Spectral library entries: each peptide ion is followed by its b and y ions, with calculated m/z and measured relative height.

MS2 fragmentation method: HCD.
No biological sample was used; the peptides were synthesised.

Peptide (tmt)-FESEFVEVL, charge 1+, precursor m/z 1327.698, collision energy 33
377.2386=210 <b1>
506.2812=360 <b2>
593.3132=210 <b3>
722.3558=819 <b4>
869.4243=999 <b5>
968.4927=629 <b6>
1097.5353=919 <b7>
1196.6036=320 <b8>

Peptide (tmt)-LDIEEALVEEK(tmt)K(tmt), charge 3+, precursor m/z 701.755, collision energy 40
343.2543=260 <b1>
367.2704=180 <y2 2+>
376.2757=340 <y1>
431.7917=210 <y3 2+>
458.2812=999 <b2>
496.3130=130 <y4 2+>
545.8472=160 <y5 2+>
571.3653=230 <b3>
602.3893=110 <y6 2+>
637.9078=160 <y7 2+>
700.4079=390 <b4>
702.4291=110 <y8 2+>
733.5336=140 <y2>
766.9504=140 <y9 2+>
823.4925=190 <y10 2+>
829.4504=529 <b5>
862.5762=140 <y3>
864.4952=70 <b11 2+>
881.0059=140 <y11 2+>
900.4876=579 <b6>
991.6188=310 <y4>
1013.5717=360 <b7>
1090.6873=220 <y5>
1112.6400=160 <b8>
1203.7712=110 <y6>
1241.6826=100 <b9>
1274.8083=80 <y7>
1370.7252=60 <b10>
1403.8510=50 <y8>
1532.8936=50 <y9>

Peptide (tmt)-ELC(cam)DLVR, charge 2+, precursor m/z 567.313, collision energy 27
175.1190=539 <y1>
274.1874=40 <y2>
359.2128=120 <b1>
387.2714=999 <y3>
472.2969=70 <b2>
632.3275=40 <b3>
662.3290=40 <y5>
747.3544=859 <b4>
775.4131=80 <y6>
860.4385=260 <b5>
959.5070=200 <b6>